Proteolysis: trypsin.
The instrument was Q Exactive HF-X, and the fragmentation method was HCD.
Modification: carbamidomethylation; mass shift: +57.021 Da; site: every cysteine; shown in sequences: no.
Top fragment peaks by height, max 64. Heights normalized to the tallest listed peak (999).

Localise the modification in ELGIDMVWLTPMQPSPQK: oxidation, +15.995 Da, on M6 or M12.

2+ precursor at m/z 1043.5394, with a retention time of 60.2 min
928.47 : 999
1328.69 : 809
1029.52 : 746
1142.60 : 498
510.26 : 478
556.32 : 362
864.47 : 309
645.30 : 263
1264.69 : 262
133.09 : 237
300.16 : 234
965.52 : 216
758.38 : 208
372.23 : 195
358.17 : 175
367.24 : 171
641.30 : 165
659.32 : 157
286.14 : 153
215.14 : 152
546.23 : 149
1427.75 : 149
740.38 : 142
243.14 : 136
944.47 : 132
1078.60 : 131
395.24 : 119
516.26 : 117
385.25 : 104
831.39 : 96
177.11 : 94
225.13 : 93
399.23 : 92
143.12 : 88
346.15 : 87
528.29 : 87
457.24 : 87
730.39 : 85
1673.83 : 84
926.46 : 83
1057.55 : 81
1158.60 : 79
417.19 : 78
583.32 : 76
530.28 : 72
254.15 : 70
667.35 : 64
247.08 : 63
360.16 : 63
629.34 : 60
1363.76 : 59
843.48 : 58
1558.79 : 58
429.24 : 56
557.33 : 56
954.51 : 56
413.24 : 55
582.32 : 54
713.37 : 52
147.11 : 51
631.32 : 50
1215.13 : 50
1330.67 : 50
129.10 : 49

Compatible with y(8) at 928.47, y(9) at 1029.52 and y(11) at 1328.69: M12. Not compatible: M6. Answer: M12 (ELGIDMVWLTPM[Oxidation]QPSPQK).

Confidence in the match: very strong, 99%
Annotation: {"y(1)-H2O": 129.10, "y(1)": 147.11, "a(2)": 215.14, "b(2)-H2O": 225.13, "b(2)": 243.14, "int DM": 247.08, "int GID": 286.14, "b(3)": 300.16, "int DMV": 346.15, "int IDM": 360.16, "y(3)": 372.23, "a(4)": 385.25, "b(4)-H2O": 395.24, "int LGID": 399.23, "b(4)": 413.24, "int GIDM": 417.19, "b(5)-H2O": 510.26, "y(5)": 556.32, "a(6)": 631.32, "b(6)-H2O": 641.30, "b(6)": 659.32, "y(6)-NH3": 667.35, "a(7)": 730.39, "b(7)-H2O": 740.38, "b(7)": 758.38, "y(8)-CH4SO": 864.47, "b(8)-H2O": 926.46, "y(8)": 928.47, "b(8)": 944.47, "y(9)-CH4SO": 965.52, "y(9)": 1029.52, "b(9)": 1057.55, "y(10)-CH4SO": 1078.60, "y(10)": 1142.60, "b(10)": 1158.60, "y(11)-CH4SO": 1264.69, "y(11)": 1328.69, "y(12)-CH4SO": 1363.76, "y(12)": 1427.75, "y(13)": 1558.79, "y(14)": 1673.83}